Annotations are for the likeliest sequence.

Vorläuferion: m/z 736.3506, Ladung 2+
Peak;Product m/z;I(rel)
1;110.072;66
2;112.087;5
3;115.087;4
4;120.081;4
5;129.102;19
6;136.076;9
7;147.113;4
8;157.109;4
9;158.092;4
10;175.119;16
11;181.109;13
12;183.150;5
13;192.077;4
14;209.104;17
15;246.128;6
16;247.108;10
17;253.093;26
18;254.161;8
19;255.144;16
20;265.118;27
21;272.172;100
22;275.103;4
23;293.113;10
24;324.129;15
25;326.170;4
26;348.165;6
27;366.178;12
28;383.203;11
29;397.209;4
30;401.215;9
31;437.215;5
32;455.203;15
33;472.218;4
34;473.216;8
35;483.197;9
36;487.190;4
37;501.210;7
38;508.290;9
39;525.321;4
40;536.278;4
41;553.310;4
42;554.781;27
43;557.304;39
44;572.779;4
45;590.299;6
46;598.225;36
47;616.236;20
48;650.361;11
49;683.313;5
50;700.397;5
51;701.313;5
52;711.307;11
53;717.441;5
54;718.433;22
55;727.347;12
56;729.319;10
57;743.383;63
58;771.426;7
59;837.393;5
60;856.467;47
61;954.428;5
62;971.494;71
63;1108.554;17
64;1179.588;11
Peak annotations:
110.072 → immonium H
112.087 → immonium R-NH3
136.076 → immonium Y
157.109 → y1-H2O
158.092 → y1-NH3
175.119 → y1
181.109 → AH-CO internal
209.104 → AH internal
253.093 → HD internal
254.161 → y2-H2O
255.144 → y2-NH3
265.118 → a2
272.172 → y2
275.103 → b2-H2O
293.113 → b2
324.129 → AHD internal
326.170 → VEP internal
366.178 → HDI internal
383.203 → y3-H2O
401.215 → y3
437.215 → AHDI internal
472.218 → DIWG internal
473.216 → a4
483.197 → b4-H2O
487.190 → YAHD internal
501.210 → b4
554.781 → y9++
557.304 → y5
590.299 → y10++
598.225 → b5-H2O
616.236 → b5
711.307 → b6-H2O
727.347 → parent-H2O++
729.319 → b6
743.383 → y6
856.467 → y7
971.494 → y8
1108.554 → y9
1179.588 → y10
Peptide: EYAHDIWGVEPR (near certain)
PTMs: none; Share of listed intensity explained: 82%; Cleavages seen: 9 of 11; Source protein: Alpha-1,4 glucan phosphorylase (EmuJ_000501600, A0A068Y3L6); Location: 817-828; Organism: Echinococcus multilocularis; Precursor neutral mass: 1470.687 Da

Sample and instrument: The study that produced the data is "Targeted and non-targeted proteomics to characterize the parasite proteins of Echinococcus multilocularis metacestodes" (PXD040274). The sample comes from Echinococcus multilocularis. The sample: material: metacestode vesicle tissue; method: nanoLC C18, Q Exactive, data-dependent label-free. Protein digestion was performed with trypsin. Tandem mass spectra were obtained by HCD.